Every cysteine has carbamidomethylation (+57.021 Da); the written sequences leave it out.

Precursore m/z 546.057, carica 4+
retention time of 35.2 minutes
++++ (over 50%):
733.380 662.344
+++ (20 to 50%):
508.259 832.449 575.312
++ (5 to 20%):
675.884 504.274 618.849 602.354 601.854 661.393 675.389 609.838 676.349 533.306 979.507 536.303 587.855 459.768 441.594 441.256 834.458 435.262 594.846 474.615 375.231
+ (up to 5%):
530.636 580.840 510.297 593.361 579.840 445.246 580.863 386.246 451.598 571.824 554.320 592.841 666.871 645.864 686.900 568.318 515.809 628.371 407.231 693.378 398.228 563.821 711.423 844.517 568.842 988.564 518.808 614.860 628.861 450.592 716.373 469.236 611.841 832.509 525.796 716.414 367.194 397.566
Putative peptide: RDVHPAKIATIFVASAETVR
Posterior probability: 99%
Elemental formula: C97H161N29O28
Calculated mass: 2180.2066 Da
Cleavages seen: 10 of 19
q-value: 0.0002
Protein match: Major capsid protein (14, Q9B0A7)
Organism: Mycobacterium phage
Observed mass: 2180.199 Da
Annotated peaks: 367.194 (y7^2), 375.231 (y3), 450.592 (b12^3), 504.274 (y4), 508.259 (b4), 536.303 (b15^3), 575.312 (y5), 592.841 (b11-18^2), 601.854 (b11^2), 602.354 (b11^2 isotope), 662.344 (y6), 666.871 (b12-17^2), 675.389 (b12^2), 676.349 (b6), 733.380 (y7), 832.449 (y8), 979.507 (y9), 988.564 (b9)

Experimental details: Sample species: Mycobacterium phage Bxb1. Pelleted phage particles lysed in 5% SDS/TEAB, S-trap trypsin digestion, desalting; nanoElute 2 with Aurora C18 column, 60 min gradient, timsTOF Pro 2 DDA-PASEF. Sample details: material: purified phage particles; extract: SDS lysate, S-trap tryptic digest. Proteins were digested with trypsin. Instrument: timsTOF Pro 2.